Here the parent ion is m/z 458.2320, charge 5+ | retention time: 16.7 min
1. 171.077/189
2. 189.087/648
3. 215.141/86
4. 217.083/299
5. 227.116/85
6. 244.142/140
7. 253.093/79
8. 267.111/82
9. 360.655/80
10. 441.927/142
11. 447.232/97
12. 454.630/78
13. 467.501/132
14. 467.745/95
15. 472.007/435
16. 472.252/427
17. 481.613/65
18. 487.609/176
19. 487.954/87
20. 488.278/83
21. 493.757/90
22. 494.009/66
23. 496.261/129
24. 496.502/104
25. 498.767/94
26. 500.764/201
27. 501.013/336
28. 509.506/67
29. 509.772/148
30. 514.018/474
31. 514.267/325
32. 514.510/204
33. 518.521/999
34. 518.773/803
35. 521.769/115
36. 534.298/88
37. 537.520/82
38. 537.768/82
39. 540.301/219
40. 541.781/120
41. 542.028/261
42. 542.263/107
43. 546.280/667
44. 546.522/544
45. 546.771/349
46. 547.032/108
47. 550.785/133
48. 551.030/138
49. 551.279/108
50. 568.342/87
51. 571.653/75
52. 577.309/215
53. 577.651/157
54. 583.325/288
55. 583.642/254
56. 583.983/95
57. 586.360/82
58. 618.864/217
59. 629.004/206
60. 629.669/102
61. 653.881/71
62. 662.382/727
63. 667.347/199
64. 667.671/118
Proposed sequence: SEADHEGTHSTKRGHAKSRPV
Assignment confidence: 0.99
Modifications: none | Elemental formula: C93H151N35O33 | Calculated mass: 2286.1214 Da | Error: +1.0 ppm | Intensity explained: 27% | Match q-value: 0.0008 | Protein match: Fibrinogen alpha chain (FGA, P02671) | Measured neutral mass: 2286.124 Da | Stretches of unproven order: S1-E2, G7-T8, K12-A16, K17-R19, P20-V21
Interpreted peaks:
y12++: 662.38
a2+: 189.09
b2+: 217.08
y16+++: 583.33
y15+++: 540.30
y11++: 618.86
y17+++: 629.00
y18+++: 667.35
y13+++: 487.61
y12+++: 441.93
y18+++ M+1: 667.67
y10++: 568.34
y2+: 215.14
y5+: 586.36
precursor-H2O^5: 454.63
y12-NH3++: 653.88

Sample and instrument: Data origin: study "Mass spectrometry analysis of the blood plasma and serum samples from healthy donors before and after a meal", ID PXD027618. The biological material was derived from Homo sapiens. Recorded for this sample: material: blood serum; clinical group: healthy; extract: endogenous peptides (below 10 kDa ultrafiltrate, C18 desalted). The peptides were not produced by a protease digestion step. Mass spectrometer used: Q Exactive HF.